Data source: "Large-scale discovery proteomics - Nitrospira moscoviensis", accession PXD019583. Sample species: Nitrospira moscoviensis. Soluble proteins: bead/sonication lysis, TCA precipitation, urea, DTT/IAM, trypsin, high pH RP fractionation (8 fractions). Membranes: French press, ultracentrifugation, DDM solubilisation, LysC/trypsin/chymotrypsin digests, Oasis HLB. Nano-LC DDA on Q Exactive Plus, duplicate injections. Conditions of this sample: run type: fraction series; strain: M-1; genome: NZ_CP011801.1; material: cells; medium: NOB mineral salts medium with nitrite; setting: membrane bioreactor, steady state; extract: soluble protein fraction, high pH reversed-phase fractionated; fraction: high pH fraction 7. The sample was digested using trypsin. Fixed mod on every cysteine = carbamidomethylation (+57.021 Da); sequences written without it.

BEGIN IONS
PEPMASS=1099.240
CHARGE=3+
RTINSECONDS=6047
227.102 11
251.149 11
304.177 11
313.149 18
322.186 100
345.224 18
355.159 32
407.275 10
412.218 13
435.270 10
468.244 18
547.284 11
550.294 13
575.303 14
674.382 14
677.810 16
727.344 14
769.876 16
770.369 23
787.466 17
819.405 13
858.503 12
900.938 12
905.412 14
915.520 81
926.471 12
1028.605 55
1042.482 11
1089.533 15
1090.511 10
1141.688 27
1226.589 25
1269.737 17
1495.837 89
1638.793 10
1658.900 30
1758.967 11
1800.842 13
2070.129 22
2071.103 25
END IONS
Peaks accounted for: y3 +GIR at 345.224 | y6 +VTE at 674.382 | y7 +L at 787.466 | y8 +A at 858.503 | y9 +G at 915.520 | y10 +I at 1028.605 | y11 +L at 1141.688 | y12 +Q at 1269.737 | y14 +PE at 1495.837 | y15 +Y at 1658.900 | y20 at 2070.129 | b3 +LAH at 322.186 | b4 +I at 435.270 | b5 +D at 550.294 | b8 +TFQ at 926.471 | b9 +Y at 1089.533 | b10 +H at 1226.589 | b14^2+ at 769.876 | b15^2+ +V at 819.405 | b16^2+ +Y at 900.938 | b3-18 at 304.177 | a4 at 407.275 | int PE at 227.102 | int HI at 251.149 | int PSGA at 313.149 | int PEQ at 355.159 | int PSGAV at 412.218 | int PEQL at 468.244
Possible identities:
1. LAHIDTFQYHPSGAVYPEQLIGALVTEGIR | confident
PTMs: none
Theoretical neutral mass: 3294.7037 Da
Backbone bonds with an ion: 17 of 29
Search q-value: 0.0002
From protein: Succinate dehydrogenase/fumarate reductase, flavoprotein subunit (sdhA or nadB, A0A0K2G833)
Residues: 304-333
Taxon: Nitrospira moscoviensis
Neutral mass: 3294.698 Da